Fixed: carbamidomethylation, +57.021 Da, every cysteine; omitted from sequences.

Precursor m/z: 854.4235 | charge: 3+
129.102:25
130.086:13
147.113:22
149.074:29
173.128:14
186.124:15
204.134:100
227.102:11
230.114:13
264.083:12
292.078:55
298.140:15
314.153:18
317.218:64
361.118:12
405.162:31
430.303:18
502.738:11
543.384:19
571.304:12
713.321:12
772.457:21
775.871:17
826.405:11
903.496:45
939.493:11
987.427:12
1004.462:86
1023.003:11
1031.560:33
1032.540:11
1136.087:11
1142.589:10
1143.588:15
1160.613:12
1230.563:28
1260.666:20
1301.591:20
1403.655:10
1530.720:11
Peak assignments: 147.113 = y1; 204.134 = y2; 317.218 = y3; 430.303 = y4; 543.384 = y5; 772.457 = y7; 903.496 = y8; 1031.560 = y9; 1260.666 = y11; 292.078 = b2; 405.162 = b3; 1004.462 = b8; 502.738 = b8++; 1230.563 = b10; 1301.591 = b11; 1530.720 = b13; 129.102 = y1-H2O; 130.086 = y1-NH3; 186.124 = y2-H2O; 1142.589 = y10-NH3; 571.304 = y10-H2O++; 987.427 = b8-NH3; 264.083 = a2; 227.102 = internal-PE; 230.114 = internal-TQ; 298.140 = internal-PEA; 361.118 = internal-MND; 1143.588 = y10-NH3 13C
Interpretation: MCLLTRDNPEATQQMNDLIIGK
How sure: 0.99
Lower-ranked matches: none in contention
Modified residues: only the fixed ones | Calculated monoisotopic mass: 2560.2448 Da | Mass error: +1.5 ppm | Matched intensity: 82% | Bonds covered: 13 of 21 | Specificity: one end was not made by the enzyme | Order not shown by the fragments: M1-C2, L4-N8, P9-E10, T12-Q13, N16-D17

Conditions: Digested with trypsin. Which instrument and fragmentation? Orbitrap Exploris 480 and HCD.